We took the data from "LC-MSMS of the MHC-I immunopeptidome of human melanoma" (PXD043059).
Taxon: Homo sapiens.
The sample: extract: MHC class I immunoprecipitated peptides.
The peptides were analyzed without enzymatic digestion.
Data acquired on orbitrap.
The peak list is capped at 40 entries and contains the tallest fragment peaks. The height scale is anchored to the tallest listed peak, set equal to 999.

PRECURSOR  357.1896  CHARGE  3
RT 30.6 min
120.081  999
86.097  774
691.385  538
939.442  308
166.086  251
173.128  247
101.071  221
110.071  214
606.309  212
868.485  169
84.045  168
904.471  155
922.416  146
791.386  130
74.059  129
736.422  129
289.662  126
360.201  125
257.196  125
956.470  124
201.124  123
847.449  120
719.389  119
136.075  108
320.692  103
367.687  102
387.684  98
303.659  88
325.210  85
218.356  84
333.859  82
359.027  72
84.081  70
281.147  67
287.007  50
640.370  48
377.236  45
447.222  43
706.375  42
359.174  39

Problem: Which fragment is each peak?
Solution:
m/z 166.086: y1
m/z 956.470: y8
m/z 719.389: b6
m/z 360.201: b6++
m/z 847.449: b7
m/z 904.471: b8
m/z 939.442: y8-NH3
m/z 84.045: immonium Q-NH3
m/z 86.097: immonium L/I
m/z 101.071: immonium Q
m/z 110.071: immonium H
m/z 120.081: immonium F

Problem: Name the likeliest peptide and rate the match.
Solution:
* LQRSPHQGF (prob. 0.90)

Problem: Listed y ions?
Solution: y1 and y8.